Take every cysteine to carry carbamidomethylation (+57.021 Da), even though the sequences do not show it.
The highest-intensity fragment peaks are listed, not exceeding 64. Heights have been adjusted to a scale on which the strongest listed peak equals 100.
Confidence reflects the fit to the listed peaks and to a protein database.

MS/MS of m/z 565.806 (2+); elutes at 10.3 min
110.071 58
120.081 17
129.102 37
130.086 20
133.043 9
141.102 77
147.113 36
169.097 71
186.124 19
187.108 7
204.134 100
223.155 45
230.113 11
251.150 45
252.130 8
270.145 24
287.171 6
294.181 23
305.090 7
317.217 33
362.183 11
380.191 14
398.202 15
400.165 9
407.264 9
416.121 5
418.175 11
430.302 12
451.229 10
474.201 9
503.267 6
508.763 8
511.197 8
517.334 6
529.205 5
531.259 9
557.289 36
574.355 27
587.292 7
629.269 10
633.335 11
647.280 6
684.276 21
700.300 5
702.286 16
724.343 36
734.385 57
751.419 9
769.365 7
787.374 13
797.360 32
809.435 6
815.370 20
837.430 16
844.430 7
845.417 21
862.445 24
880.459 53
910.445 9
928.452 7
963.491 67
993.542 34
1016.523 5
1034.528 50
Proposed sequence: HLEALCLFK
Posterior probability: 0.99
Modifications: only the fixed ones; Calculated mass: 1129.5954 Da; Intensity explained: 43%; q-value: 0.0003; Observed mass: 1129.597 Da; Order taken from the database: L5-C6
Matched peaks:
110.071	imm(H)
120.081	imm(F)
129.102	y1-H2O
130.086	y1-NH3
133.043	imm(C(cam))
147.113	y1
223.155	a2
251.150	b2
294.181	y2
362.183	b3-H2O
380.191	b3
407.264	y3
451.229	b4
474.201	int EALC
557.289	p-NH3++
724.343	b6
734.385	y6-NH3
751.419	y6
809.435	a7
837.430	b7
862.445	y7-H2O
880.459	y7
993.542	y8

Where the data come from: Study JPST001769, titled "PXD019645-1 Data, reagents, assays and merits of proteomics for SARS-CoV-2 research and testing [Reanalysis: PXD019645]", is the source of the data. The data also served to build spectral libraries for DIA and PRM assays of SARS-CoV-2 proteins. Proteins were subjected to digestion with trypsin. Recorded on Orbitrap Fusion Lumos.